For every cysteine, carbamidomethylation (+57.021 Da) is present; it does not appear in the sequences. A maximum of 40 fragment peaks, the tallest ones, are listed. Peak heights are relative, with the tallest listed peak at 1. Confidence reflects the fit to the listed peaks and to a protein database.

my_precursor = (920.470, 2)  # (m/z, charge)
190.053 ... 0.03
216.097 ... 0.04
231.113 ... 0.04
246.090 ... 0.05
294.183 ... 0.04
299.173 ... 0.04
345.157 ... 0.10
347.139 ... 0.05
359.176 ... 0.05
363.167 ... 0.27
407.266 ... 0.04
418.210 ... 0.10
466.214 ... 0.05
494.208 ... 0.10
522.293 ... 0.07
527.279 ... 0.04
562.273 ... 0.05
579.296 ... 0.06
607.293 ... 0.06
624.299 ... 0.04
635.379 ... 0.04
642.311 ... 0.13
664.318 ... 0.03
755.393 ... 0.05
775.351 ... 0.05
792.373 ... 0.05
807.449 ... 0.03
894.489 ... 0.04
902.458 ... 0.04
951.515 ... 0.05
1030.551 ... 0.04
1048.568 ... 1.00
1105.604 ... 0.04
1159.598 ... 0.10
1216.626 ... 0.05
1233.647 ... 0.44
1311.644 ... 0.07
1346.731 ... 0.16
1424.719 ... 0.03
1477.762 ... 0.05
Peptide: FTNMLGQPGSTALDLFK (0.99)
Modified residues: none
Molecular formula: C83H130N20O25S
Calculated mass: 1838.9237 Da
Share of listed intensity explained: 84%
Protein match: Pre-mRNA-processing factor 40 homolog A (PRPF40A, O75400)
Residues: 646-662
Precursor neutral mass: 1838.925 Da
Fragment matches:
- int. TN, 216.097
- b2-H2O, 231.113
- int. NM, 246.090
- y2, 294.183
- int. LGQ, 299.173
- b3-H2O, 345.157
- int. TNM, 347.139
- int. NML, 359.176
- b3, 363.167
- y3, 407.266
- a4, 466.214
- b4, 494.208
- y4, 522.293
- int. PGSTAL, 527.279
- a5, 579.296
- b5, 607.293
- y5, 635.379
- b6, 664.318
- b7-NH3, 775.351
- b7, 792.373
- y8, 894.489
- y9, 951.515
- y10-H2O, 1030.551
- y10, 1048.568
- y11-NH3, 1159.598
- y12-NH3, 1216.626
- y12, 1233.647
- y13, 1346.731
- y14, 1477.762

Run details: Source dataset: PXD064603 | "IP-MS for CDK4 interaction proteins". Source organism: Homo sapiens. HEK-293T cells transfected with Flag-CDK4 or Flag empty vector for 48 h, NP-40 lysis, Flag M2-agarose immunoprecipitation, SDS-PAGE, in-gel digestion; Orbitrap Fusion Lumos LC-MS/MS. Experimental condition: strain: HEK-293T; material: cells; genotype: Flag empty vector; treatment: anti-Flag immunoprecipitation; time: 48 h after transfection; extract: Flag M2-agarose pull-down, SDS-PAGE. The digestion used trypsin. Data were collected with HCD fragmentation on Orbitrap Fusion Lumos.